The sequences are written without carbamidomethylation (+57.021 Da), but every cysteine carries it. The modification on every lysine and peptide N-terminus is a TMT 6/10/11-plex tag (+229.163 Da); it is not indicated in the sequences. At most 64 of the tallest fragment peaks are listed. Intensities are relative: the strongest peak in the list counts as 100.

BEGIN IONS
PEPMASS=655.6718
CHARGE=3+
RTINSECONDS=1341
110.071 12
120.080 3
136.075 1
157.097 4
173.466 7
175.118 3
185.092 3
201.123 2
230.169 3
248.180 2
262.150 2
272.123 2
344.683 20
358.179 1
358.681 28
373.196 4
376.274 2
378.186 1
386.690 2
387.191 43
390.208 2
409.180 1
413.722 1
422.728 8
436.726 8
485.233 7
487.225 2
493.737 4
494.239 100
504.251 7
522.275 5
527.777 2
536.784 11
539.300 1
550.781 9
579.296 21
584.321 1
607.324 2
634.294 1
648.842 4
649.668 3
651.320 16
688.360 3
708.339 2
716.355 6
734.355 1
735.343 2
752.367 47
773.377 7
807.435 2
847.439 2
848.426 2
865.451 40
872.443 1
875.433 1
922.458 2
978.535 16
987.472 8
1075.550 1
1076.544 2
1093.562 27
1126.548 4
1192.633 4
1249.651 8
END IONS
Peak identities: 175.118 (y1), 262.150 (y2), 390.208 (y3), 504.251 (y4), 651.320 (y5), 752.367 (y6), 865.451 (y7), 978.535 (y8), 1093.562 (y9), 1192.633 (y10), 1249.651 (y11), 522.275 (b2), 579.296 (b3), 716.355 (b4), 358.681 (b4^2), 773.377 (b5), 387.191 (b5^2), 872.443 (b6), 436.726 (b6^2), 987.472 (b7), 494.239 (b7^2), 550.781 (b8^2), 607.324 (b9^2), 487.225 (y4-NH3), 634.294 (y5-NH3), 734.355 (y6-H2O), 735.343 (y6-NH3), 847.439 (y7-H2O), 848.426 (y7-NH3), 1075.550 (y9-H2O), 1076.544 (y9-NH3), 378.186 (b5-H2O^2), 485.233 (b7-H2O^2), 648.842 (b10-H2O^2), 688.360 (a4), 649.668 (precursor-H2O^3), 157.097 (internal GV), 272.123 (internal GVD), 409.180 (internal HGVD), 110.071 (H immonium), 120.080 (F immonium), 136.075 (Y immonium), 230.169 (cleaved tag)
Putative peptide: YEGHGVDILTFNQSR - near certain, 99%
Modified residues: only the fixed ones | Calculated mass: 1963.9955 Da | Matched intensity: 85% | Cleavages seen: 13 of 14 | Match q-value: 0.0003 | Neutral mass: 1963.994 Da | Residues whose order the peaks leave open: Y1-E2

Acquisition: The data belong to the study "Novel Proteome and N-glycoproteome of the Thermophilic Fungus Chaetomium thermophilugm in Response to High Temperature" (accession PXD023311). The sample was sourced from Thermochaetoides thermophila. Proteins were subjected to digestion with trypsin. Which instrument and fragmentation? Q Exactive Plus and HCD.